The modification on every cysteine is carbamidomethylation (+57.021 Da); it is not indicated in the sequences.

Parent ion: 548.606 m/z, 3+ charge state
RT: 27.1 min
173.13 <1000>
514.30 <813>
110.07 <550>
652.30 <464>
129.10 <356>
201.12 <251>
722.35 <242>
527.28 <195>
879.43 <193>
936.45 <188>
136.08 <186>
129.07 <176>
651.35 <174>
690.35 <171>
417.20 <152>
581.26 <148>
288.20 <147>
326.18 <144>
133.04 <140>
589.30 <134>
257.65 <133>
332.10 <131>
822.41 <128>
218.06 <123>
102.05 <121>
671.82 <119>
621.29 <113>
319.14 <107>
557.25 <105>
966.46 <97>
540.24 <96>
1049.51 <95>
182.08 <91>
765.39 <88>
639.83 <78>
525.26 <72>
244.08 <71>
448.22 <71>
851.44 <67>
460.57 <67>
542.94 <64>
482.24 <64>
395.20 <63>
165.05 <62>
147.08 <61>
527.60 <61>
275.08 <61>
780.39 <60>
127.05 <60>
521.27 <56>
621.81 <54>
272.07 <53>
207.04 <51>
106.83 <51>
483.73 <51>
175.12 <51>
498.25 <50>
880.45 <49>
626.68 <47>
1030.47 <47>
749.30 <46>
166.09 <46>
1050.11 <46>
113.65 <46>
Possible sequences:
#1 SLTTKM[Oxidation]DAEHPELR, probability 0.99
Modifications: oxidation on M6
Share of listed intensity explained: 52%
Bond coverage: 11 of 13
Precursor neutral mass: 1642.796 Da
Stretches of unproven order: S1-L2, P11-E12
Marked peaks: 173.13 [a2], 514.30 [y4], 110.07 [immonium H], 201.12 [b2], 722.35 [y12(2+)], 651.35 [y5], 690.35 [y12-CH4SO(2+)], 288.20 [y2], 326.18 [y5(2+)], 589.30 [y10-CH4SO(2+)], 257.65 [y4(2+)], 102.05 [immonium E], 671.82 [y11(2+)], 621.29 [y10(2+)], 557.25 [y9(2+)], 966.46 [y8], 639.83 [y11-CH4SO(2+)], 448.22 [y11(3+)], 851.44 [y7], 542.94 [parent-NH3(3+)], 780.39 [y6], 483.73 [y8(2+)], 175.12 [y1]

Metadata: Organism: Homo sapiens. The spectra were recorded with HCD fragmentation.